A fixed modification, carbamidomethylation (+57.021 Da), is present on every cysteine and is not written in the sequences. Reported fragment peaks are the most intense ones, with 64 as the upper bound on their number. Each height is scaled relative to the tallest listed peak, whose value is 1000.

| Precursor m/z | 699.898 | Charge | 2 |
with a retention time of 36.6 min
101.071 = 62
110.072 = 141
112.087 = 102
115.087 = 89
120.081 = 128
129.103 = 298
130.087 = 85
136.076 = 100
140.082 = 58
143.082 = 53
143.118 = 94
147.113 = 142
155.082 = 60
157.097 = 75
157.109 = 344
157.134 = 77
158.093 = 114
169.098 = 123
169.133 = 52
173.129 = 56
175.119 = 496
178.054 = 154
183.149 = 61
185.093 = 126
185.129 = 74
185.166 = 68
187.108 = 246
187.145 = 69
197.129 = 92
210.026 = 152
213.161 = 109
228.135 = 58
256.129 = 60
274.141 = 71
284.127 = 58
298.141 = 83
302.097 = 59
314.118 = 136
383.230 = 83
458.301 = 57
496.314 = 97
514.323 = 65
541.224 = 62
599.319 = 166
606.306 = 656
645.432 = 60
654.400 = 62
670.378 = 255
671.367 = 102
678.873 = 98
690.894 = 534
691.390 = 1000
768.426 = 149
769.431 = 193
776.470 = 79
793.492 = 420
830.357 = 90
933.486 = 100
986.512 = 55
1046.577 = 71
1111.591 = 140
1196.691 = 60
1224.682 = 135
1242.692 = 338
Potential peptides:
1) RPVILVDSCAIR, confident, 99%
Formula: C60H107N19O17S
Monoisotopic mass: 1397.7813 Da
Protein: Pyruvate decarboxylase (FUG_LOCUS350162, A0A2H3FU73)
Residues: 218-229
Protein's organism: Gibberella zeae
Neutral mass: 1397.781 Da
Peaks accounted for: 112.087 -> immonium R-NH3, 157.109 -> y1-H2O, 157.134 -> int. AI-CO, 158.093 -> y1-NH3, 169.133 -> int. PV-CO, 175.119 -> y1, 185.129 -> int. AI, 185.166 -> int. VI-CO, 197.129 -> int. PV, 213.161 -> int. VI, 606.306 -> y5, 690.894 -> prec-H2O++, 691.390 -> prec-NH3++, 776.470 -> b7-NH3, 793.492 -> b7, 933.486 -> y8, 1046.577 -> y9, 1111.591 -> b10, 1196.691 -> a11, 1224.682 -> b11, 1242.692 -> y11

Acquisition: The sample was sourced from Fusarium graminearum. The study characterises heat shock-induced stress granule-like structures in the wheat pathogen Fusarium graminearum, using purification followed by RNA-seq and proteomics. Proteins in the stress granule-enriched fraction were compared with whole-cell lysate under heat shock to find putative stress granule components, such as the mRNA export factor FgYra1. Recorded for this sample: extract: stress granule-enriched fraction. enzyme=trypsin. Tandem mass spectra were obtained on Q Exactive.